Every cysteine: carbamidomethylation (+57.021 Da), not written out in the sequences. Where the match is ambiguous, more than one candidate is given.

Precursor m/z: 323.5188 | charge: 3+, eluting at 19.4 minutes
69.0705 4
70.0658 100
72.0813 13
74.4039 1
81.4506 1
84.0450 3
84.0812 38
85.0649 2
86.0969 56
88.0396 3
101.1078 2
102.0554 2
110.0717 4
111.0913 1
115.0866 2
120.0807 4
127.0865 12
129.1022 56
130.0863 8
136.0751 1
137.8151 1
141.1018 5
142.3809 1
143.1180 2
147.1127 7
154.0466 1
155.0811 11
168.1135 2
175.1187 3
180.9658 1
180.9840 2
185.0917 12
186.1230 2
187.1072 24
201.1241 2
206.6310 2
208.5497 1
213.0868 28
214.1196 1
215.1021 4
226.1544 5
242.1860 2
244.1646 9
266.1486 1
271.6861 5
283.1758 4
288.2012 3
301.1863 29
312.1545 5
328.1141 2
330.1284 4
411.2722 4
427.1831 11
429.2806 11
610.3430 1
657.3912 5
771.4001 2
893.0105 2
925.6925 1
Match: PDVDIKGPK (confidence 99%)
Mods: none
Molecular formula: C43H73N11O14
Precursor error: +0.7 ppm
Bond coverage: 7 of 8
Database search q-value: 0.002
Taxon: Mus musculus
Neutral mass: 967.535 Da
Specificity: one end was not made by the enzyme
Ions assigned: y1 = 147.1127; y2 = 244.1646; y3 = 301.1863; y4 = 429.2806; y5++ = 271.6861; y6 = 657.3912; b2 = 213.0868; b3 = 312.1545; b4 = 427.1831; y1-H2O = 129.1022; y1-NH3 = 130.0863; y2-H2O = 226.1544; y3-H2O = 283.1758; y4-H2O = 411.2722; y4-NH3++ = 206.6310; a2 = 185.0917; internal-GP-CO = 127.0865; internal-GP = 155.0811; internal-KG = 186.1230; internal-DV-CO = 187.1072; internal-DV = 215.1021; internal-IK = 242.1860; internal-DVD = 330.1284; immonium P = 70.0658; immonium V = 72.0813; immonium K-NH3 = 84.0812; immonium L/I = 86.0969; immonium D = 88.0396; immonium K = 101.1078

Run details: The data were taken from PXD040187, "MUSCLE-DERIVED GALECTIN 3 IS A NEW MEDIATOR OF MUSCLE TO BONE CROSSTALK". The origin of the sample is Mus musculus. Protease: trypsin. Acquisition instrument: Q Exactive.